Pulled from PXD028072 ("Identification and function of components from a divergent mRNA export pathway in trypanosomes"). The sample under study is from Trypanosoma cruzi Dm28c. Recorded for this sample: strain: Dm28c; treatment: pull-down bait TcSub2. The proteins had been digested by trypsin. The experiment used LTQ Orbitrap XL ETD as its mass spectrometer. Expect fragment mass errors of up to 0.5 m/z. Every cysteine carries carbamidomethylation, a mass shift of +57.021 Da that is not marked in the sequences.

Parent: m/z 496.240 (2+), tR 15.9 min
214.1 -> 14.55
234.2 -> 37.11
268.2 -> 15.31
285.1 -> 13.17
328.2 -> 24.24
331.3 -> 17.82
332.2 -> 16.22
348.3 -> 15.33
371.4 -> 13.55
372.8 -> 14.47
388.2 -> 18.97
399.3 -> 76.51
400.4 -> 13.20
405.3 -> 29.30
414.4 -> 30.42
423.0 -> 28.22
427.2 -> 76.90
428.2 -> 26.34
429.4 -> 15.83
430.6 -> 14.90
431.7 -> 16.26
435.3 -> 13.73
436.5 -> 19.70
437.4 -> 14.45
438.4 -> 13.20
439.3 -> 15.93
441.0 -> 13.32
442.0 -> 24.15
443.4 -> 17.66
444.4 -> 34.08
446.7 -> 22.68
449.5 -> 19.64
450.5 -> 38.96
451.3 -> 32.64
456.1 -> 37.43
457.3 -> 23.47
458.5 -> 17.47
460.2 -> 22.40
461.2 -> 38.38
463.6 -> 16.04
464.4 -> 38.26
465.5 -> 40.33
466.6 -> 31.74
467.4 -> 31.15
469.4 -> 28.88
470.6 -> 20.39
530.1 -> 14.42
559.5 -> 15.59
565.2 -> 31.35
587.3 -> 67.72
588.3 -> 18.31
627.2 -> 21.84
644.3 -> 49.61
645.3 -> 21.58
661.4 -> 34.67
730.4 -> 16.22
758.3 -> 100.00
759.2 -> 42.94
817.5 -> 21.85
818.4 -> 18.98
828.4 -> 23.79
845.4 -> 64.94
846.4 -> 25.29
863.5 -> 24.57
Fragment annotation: y2 +SK at 234.2; y3 +N at 348.3; y4 +G at 405.3; y5 +C at 565.2; b2 +RG at 214.1; b3 +N at 328.2; b4 +V at 427.2; b5 +C at 587.3; b6 +G at 644.3; b7 +N at 758.3; b8 +S at 845.4; y4-NH3 at 388.2; b6-NH3 at 627.2; b4+i at 428.2; b5+i at 588.3; b6+i at 645.3; b7+i at 759.2; b8+i at 846.4
Call: RGNVCGNSK, probability 99%
Elemental formula: C37H66N16O14S; Cleavages seen: 7 of 8; Protein's organism: Trypanosoma cruzi; Measured neutral mass: 990.465 Da